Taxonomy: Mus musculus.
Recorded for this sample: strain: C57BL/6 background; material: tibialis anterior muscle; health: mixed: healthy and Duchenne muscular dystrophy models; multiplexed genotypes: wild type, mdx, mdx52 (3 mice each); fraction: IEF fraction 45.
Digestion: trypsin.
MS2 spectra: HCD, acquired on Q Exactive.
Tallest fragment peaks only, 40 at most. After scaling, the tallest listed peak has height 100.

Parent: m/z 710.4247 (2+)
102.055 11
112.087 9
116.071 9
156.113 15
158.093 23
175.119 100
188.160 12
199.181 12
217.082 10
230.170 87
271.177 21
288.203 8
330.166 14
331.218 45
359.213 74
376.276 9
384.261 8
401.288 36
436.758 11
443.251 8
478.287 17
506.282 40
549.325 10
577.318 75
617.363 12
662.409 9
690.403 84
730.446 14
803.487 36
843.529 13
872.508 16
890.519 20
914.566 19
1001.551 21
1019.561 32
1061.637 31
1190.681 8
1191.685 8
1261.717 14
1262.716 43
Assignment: [TMT6plex]-EFAILSELLR, 0.99
Modifications: a TMT 6/10/11-plex tag on the N-terminus; Mass error: +0.9 ppm; Intensity explained: 87%; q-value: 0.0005; Taxon: Mus musculus; Measured neutral mass: 1418.835 Da; Residues whose order the peaks leave open: none
Peak identities: {"175.119": "y1", "230.170": "whole tag", "690.403": "b4", "577.318": "b3", "359.213": "b1", "331.218": "a1", "506.282": "b2", "401.288": "y3", "803.487": "b5", "1019.561": "b7", "1061.637": "y9", "158.093": "y1-NH3", "1001.551": "b7-H2O", "271.177": "y2-NH3", "890.519": "b6", "914.566": "y8", "478.287": "a2", "872.508": "b6-H2O", "730.446": "y6", "330.166": "int. LSE", "843.529": "y7", "617.363": "y5", "102.055": "Imm-E", "549.325": "a3", "217.082": "int. SE", "112.087": "Imm-R-NH3", "662.409": "a4", "288.203": "y2", "443.251": "int. ILSE", "384.261": "y3-NH3"}